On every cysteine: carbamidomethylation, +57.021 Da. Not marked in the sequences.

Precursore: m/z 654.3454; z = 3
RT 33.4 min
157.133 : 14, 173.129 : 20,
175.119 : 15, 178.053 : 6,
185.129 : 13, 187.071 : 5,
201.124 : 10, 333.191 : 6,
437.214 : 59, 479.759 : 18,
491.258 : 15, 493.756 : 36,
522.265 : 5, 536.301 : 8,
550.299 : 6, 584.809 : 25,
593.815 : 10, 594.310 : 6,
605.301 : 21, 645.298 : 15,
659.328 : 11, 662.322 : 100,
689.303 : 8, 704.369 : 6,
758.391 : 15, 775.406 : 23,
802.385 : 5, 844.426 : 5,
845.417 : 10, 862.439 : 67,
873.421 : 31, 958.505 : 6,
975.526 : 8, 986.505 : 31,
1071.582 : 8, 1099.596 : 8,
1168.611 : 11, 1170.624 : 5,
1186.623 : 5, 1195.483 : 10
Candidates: {"LAAEHHVDLISIGNGTASR": "99%"}
PTMs: none
Formula: C83H137N27O28
Mass error: +0.9 ppm
Share of listed intensity explained: 89%
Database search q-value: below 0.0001
Source protein: Transcriptional accessory protein (FRAAL0492, Q0RTD4)
Neutral mass: 1960.014 Da
Stretches of unproven order: L1-A2, A3-H5, G15-T16, A17-S18
Fragment ions:
157.133 : 14 [a2], 173.129 : 20 [internal IS-CO],
175.119 : 15 [y1], 178.053 : 6 [none],
185.129 : 13 [b2], 187.071 : 5 [none],
201.124 : 10 [internal IS], 333.191 : 6 [y3],
437.214 : 59 [b8(2+)], 479.759 : 18 [none],
491.258 : 15 [y5], 493.756 : 36 [b9(2+)],
522.265 : 5 [b5], 536.301 : 8 [none],
550.299 : 6 [b10(2+)], 584.809 : 25 [b11-H2O(2+)],
593.815 : 10 [b11(2+)], 594.310 : 6 [none],
605.301 : 21 [y6], 645.298 : 15 [y7-NH3],
659.328 : 11 [b6], 662.322 : 100 [y7],
689.303 : 8 [none], 704.369 : 6 [none],
758.391 : 15 [b7], 775.406 : 23 [y8],
802.385 : 5 [none], 844.426 : 5 [y9-H2O],
845.417 : 10 [y9-NH3], 862.439 : 67 [y9],
873.421 : 31 [b8], 958.505 : 6 [y10-NH3],
975.526 : 8 [y10], 986.505 : 31 [b9],
1071.582 : 8 [y11-NH3], 1099.596 : 8 [b10],
1168.611 : 11 [b11-H2O], 1170.624 : 5 [none],
1186.623 : 5 [b11], 1195.483 : 10 [none]

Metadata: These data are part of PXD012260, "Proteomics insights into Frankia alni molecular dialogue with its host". The biological material was derived from Frankia alni ACN14a. Experimental condition: strain: ACN14a. Proteins were subjected to digestion with trypsin. MS used: Q Exactive.